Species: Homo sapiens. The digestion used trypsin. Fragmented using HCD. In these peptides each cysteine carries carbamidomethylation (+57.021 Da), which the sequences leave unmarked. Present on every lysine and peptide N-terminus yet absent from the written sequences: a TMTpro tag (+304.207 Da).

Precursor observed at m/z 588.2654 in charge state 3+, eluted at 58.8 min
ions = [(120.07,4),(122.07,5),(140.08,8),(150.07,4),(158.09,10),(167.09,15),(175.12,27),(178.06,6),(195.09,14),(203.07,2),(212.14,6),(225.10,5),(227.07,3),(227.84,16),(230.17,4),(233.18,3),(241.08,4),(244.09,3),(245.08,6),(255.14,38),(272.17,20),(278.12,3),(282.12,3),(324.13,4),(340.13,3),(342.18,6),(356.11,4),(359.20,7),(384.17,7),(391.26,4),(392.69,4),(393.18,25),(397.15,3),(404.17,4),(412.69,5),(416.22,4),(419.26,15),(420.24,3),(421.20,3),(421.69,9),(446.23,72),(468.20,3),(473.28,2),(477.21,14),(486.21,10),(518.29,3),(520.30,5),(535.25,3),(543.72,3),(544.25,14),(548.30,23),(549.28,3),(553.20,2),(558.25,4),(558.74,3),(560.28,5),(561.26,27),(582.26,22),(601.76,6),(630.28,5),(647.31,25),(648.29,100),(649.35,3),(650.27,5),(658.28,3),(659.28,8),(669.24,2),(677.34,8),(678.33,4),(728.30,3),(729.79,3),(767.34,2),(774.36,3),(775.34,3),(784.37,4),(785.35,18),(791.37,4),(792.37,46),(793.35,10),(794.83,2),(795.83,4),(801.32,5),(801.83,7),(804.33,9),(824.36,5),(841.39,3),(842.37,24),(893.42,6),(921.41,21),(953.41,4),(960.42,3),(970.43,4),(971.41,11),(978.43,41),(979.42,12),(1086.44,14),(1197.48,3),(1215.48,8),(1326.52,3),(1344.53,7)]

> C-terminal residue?
Arginine (R)

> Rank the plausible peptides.
NEEDEGHSN[Deamidated]SSPR, 99%

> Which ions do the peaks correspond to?
158.09 y1-NH3+ | 167.09 GH-CO internal | 175.12 y1+ | 195.09 GH internal | 203.07 SN[Deamidated] internal | 225.10 HS internal | 227.07 ED-H2O internal | 245.08 ED internal | 255.14 y2-NH3+ | 272.17 y2+ | 282.12 GHS internal | 324.13 EGH internal | 340.13 HSN[Deamidated] internal | 342.18 y3-NH3+ | 359.20 y3+ | 384.17 y7-H2O++ | 391.26 a1+ | 393.18 y7++ | 397.15 GHSN[Deamidated] internal | 412.69 y8-H2O++ | 419.26 b1+ | 421.69 y8++ | 446.23 y4+ | 477.21 y9-H2O++ | 486.21 y9++ | 520.30 a2+ | 543.72 y10++ | 548.30 b2+ | 558.25 b7++ | 561.26 y5+ | 582.26 parent-H2O+++ | 601.76 b8++ | 630.28 y6-H2O+ | 648.29 y6+ | 649.35 a3+ | 650.27 b9-H2O++ | 659.28 b9++ | 677.34 b3+ | 767.34 y7-H2O+ | 774.36 b4-H2O+ | 775.34 b4-NH3+ | 785.35 y7+ | 792.37 b4+ | 824.36 y8-H2O+ | 842.37 y8+ | 893.42 a5+ | 921.41 b5+ | 953.41 y9-H2O+ | 960.42 b6-H2O+ | 971.41 y9+ | 978.43 b6+ | 1086.44 y10+ | 1197.48 y11-H2O+ | 1215.48 y11+ | 1326.52 y12-H2O+ | 1344.53 y12+